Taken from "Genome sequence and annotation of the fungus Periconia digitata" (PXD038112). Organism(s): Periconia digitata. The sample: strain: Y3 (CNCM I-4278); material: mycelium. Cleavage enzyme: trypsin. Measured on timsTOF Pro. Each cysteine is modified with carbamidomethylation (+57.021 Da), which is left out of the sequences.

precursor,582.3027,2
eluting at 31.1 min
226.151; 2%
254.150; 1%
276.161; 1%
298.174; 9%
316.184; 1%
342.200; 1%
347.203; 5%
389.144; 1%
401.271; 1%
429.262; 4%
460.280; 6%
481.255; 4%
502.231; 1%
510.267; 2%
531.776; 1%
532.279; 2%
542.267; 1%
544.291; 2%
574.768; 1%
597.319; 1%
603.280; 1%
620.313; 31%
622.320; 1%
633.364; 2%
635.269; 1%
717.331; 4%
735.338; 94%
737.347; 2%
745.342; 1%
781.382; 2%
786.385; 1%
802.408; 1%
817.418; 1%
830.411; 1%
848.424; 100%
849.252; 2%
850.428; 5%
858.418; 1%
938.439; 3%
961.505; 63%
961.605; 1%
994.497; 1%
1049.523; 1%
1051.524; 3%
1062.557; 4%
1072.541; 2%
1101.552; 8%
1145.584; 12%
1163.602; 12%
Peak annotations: 276.16 = y2, 347.20 = y3, 460.28 = y4, 620.31 = y5, 735.34 = y6, 848.42 = y7, 961.51 = y8, 481.26 = y8++, 1062.56 = y9, 531.78 = y9++, 316.18 = b3, 429.26 = b4, 544.29 = b5, 817.42 = b7, 603.28 = y5-NH3, 717.33 = y6-H2O, 830.41 = y7-H2O, 298.17 = b3-H2O, 401.27 = a4, 1163.60 = parent, 342.20 = internal LLD, 389.14 = internal LDC, 502.23 = internal LLDC
Leading candidate: TTLLDCLATR 0.99
Mods: only the fixed ones
Elemental formula: C48H86N14O17S
Theoretical neutral mass: 1162.6016 Da
Share of listed intensity explained: 85%
Backbone bonds with an ion: 8 of 9
Protein's organism: Periconia digitata